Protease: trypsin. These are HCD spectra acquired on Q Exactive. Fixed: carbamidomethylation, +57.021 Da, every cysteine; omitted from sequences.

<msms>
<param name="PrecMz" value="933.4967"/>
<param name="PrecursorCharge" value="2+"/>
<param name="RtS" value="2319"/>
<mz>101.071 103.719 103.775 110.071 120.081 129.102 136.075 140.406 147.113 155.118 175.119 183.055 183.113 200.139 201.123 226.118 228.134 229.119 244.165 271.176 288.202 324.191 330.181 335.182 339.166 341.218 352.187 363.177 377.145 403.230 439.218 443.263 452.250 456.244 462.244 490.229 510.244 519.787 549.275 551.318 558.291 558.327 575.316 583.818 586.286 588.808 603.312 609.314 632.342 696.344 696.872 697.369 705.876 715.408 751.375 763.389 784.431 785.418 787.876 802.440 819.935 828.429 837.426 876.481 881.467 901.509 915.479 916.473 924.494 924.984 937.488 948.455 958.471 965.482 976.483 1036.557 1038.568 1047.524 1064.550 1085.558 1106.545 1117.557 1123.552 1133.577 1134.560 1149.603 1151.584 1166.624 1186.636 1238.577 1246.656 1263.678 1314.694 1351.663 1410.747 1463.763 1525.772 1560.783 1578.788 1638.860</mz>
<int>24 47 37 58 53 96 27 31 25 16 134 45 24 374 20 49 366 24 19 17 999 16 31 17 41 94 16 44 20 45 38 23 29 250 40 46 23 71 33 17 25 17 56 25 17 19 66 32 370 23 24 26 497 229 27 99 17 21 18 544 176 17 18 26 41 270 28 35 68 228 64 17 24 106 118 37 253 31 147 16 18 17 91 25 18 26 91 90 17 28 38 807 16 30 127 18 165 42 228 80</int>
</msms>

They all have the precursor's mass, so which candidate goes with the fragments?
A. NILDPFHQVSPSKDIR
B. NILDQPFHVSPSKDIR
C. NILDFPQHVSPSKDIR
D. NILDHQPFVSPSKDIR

C, which is NILDFPQHVSPSKDIR. Matched ions (b and y): 24 for A, 24 for B, 29 for C and 21 for D.

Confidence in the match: 99%
Assignments:
101.071  Imm-Q
110.071  Imm-H
120.081  Imm-F
175.119  y1
200.139  a2
201.123  internal LD-CO
226.118  internal PQ
228.134  b2
229.119  internal LD
271.176  y2-NH3
288.202  y2
324.191  b3-NH3
341.218  b3
363.177  internal PQH
403.230  y3
439.218  b4-NH3
456.244  b4
462.244  internal PQHV
510.244  internal FPQH
519.787  y9++
549.275  internal PQHVS
575.316  a5
583.818  y10++
586.286  b5-NH3
603.312  b5
632.342  y11++
696.872  y12-H2O++
697.369  y12-NH3++
705.876  y12++
715.408  y6
763.389  y13++
784.431  y7-H2O
785.418  y7-NH3
802.440  y7
819.935  y14++
828.429  b7
876.481  y15++
901.509  y8
924.494  precursor-H2O++
924.984  precursor-NH3++
937.488  a8
948.455  b8-NH3
965.482  b8
1036.557  a9
1038.568  y9
1047.524  b9-NH3
1064.550  b9
1133.577  b10-H2O
1134.560  b10-NH3
1149.603  y10-NH3
1151.584  b10
1166.624  y10
1246.656  y11-NH3
1263.678  y11
1410.747  y12
1463.763  b13
1525.772  y13
1560.783  b14-H2O
1578.788  b14
1638.860  y14